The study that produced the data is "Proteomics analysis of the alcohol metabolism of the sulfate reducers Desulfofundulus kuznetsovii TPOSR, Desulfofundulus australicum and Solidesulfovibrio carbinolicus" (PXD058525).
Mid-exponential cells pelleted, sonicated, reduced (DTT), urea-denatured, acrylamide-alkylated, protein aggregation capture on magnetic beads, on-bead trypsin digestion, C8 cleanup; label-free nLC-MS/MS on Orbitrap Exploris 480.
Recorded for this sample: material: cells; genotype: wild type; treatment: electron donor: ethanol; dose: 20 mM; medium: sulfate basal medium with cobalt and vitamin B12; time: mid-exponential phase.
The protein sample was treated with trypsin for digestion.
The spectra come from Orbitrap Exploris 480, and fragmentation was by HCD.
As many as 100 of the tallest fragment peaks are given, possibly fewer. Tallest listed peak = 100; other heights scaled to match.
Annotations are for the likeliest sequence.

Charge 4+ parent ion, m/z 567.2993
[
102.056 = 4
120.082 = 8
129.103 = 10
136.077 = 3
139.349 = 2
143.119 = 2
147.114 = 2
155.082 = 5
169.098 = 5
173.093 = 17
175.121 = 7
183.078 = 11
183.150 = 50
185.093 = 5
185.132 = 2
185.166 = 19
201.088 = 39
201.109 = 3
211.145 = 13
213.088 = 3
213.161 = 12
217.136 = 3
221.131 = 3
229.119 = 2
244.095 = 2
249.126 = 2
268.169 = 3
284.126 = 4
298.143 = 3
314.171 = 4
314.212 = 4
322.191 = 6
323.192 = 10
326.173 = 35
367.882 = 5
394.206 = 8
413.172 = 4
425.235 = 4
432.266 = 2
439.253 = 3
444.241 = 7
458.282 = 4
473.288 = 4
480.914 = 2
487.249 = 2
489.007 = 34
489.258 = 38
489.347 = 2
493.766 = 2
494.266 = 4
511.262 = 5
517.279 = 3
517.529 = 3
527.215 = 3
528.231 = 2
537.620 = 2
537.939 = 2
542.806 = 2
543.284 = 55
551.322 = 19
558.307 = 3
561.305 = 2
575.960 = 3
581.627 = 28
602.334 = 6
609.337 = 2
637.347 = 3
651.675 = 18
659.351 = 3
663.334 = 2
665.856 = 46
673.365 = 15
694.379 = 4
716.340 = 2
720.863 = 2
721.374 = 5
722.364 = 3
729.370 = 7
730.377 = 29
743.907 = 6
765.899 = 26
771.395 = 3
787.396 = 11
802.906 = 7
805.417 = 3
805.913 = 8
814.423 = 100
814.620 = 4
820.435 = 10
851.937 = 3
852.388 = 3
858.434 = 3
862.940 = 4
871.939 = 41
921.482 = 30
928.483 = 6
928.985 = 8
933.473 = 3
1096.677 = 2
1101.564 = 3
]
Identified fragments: y1 = 175.12, y8++ = 458.28, y9++ = 551.32, y9+++ = 367.88, y11++ = 637.35, y11+++ = 425.24, y12++ = 665.86, y12+++ = 444.24, y13++ = 730.38, y13+++ = 487.25, y14++ = 765.90, y15++ = 814.42, y15+++ = 543.28, y16++ = 871.94, y16+++ = 581.63, y17++ = 928.48, y18+++ = 651.68, y18++++ = 489.01, y19++++ = 517.28, b2 = 201.09, b3 = 314.17, y9-NH3++ = 542.81, y13-H2O++ = 721.37, y15-H2O++ = 805.42, y15-NH3++ = 805.91, y16-H2O++ = 862.94, b2-H2O = 183.08, a1 = 102.06, a2 = 173.09, int PA = 169.10, int LP-CO = 183.15, int DP-CO = 185.09, int AL = 185.13, int LP = 211.15, int DP = 213.09, int ID = 229.12, int EGG = 244.10, int DPA = 284.13, int PAE = 298.14, int PID = 326.17, int DPAE = 413.17, int PIDPA = 494.27, int PAEGGD = 527.22, y18++++ isotope = 489.26, y19++++ isotope = 517.53, y17++ isotope = 928.99
Best candidate: EALPIDPAEGGDWKLTGRGQR, probability 99%
Molecular formula: C98H156N30O32 | Calculated mass: 2265.1502 Da | Mass error: +7.9 ppm | Bonds covered: 12 of 20